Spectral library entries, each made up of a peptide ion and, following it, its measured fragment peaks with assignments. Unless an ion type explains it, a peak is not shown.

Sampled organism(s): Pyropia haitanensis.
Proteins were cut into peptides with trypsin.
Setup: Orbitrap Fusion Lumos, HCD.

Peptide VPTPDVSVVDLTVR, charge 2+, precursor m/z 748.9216
169.1332 15 a2
171.1122 9 internal PT-CO
175.1183 6 y1
185.0916 8 internal PD-CO
197.1280 22 b2
199.1072 16 internal PT
213.0865 15 internal PD
296.1259 4 internal TPD-H2O
298.1769 16 b3
312.1564 10 internal PDV
314.1356 3 internal TPD
399.1895 4 internal PDVS
488.3218 20 y4
510.2581 5 b5
600.3384 27 y11++
603.3465 10 y5
641.8607 7 y12-H2O++
650.8641 5 y12++
699.3843 6 y13++
702.4184 22 y6
801.4871 16 y7
888.5192 50 y8
987.5866 29 y9
1102.6161 19 y10
1199.6681 100 y11
1300.7147 30 y12
1397.7681 5 y13
Estimated confidence: secure, 99%